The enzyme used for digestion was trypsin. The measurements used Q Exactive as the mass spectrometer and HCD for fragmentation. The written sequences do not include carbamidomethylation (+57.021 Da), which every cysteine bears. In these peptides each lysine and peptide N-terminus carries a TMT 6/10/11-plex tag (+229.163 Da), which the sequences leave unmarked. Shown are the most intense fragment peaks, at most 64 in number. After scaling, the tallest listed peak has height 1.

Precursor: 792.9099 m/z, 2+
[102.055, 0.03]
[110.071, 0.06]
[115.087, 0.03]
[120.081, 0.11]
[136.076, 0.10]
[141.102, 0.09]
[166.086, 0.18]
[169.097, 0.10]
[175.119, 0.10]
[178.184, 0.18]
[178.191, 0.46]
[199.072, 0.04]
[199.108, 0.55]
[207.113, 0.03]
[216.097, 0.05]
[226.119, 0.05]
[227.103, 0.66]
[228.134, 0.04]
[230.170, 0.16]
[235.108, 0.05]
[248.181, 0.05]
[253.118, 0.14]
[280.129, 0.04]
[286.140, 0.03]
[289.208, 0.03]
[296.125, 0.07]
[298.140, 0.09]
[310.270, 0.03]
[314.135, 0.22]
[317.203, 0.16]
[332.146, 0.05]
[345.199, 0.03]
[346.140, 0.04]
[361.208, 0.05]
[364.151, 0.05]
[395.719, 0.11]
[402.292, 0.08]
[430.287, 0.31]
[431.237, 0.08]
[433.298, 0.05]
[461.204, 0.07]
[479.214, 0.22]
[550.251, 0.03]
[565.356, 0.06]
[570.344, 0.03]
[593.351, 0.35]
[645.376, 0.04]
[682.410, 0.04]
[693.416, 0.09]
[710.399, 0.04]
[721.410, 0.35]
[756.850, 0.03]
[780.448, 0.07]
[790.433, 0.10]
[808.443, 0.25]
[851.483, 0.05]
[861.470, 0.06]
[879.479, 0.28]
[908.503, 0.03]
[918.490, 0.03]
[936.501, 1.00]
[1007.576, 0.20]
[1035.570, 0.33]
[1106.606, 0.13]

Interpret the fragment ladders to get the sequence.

The 2+ precursor at m/z 792.9099 corresponds to a neutral mass of 1583.805 Da.

Series: y; read from: C-terminus; start: water plus a proton (19.018):
y1 166.086: +147.068 = F
y2 253.118: +87.032 = S
y4 479.214: +226.096 = a mass that would fit E + P
y5 550.251: +71.037 = A
Intact peptide (MH+) less the final y ion: 1034.56 = an unassigned stretch

From a start of one proton (1.007), the b ions read from the N-terminal end:
b1 317.203: +316.196 = S with the terminal +229.16
b2 430.287: +113.084 = L/I
b3 593.351: +163.064 = Y
b4 721.410: +128.059 = Q
b5 808.443: +87.033 = S
b6 879.479: +71.036 = A
b7 936.501: +57.022 = G
b8 1035.570: +99.069 = V
b9 1106.606: +71.036 = A

From these steps alone: SLYQSAGVA{226.096}SF. L stands for leucine or isoleucine, which have the same mass.

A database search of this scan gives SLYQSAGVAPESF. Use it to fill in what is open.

- PE: calculated 226.095, observed 226.096
Its calculated mass is 1583.803 Da, and the precursor gives 1583.805.

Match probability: 99%
Peak identities: y1 = 166.086, y2 = 253.118, y4 = 479.214, y5 = 550.251, b1 = 317.203, b2 = 430.287, b3 = 593.351, b4 = 721.410, b5 = 808.443, b6 = 879.479, b7 = 936.501, b8 = 1035.570, b9 = 1106.606, y2-H2O = 235.108, y3-H2O = 364.151, y4-H2O = 461.204, b5-H2O = 790.433, b6-H2O = 861.470, b7-H2O = 918.490, a1 = 289.208, a2 = 402.292, a3 = 565.356, a4 = 693.416, a5 = 780.448, a6 = 851.483, a7 = 908.503, a8 = 1007.576, internal AP-CO = 141.102, internal AP = 169.097, internal PE-CO = 199.108, internal QS = 216.097, internal PE = 227.103, internal AGV = 228.134, internal APE-H2O = 280.129, internal PES-H2O = 296.125, internal APE = 298.140, internal PES = 314.135, E immonium = 102.055, F immonium = 120.081, Y immonium = 136.076, tag ion = 230.170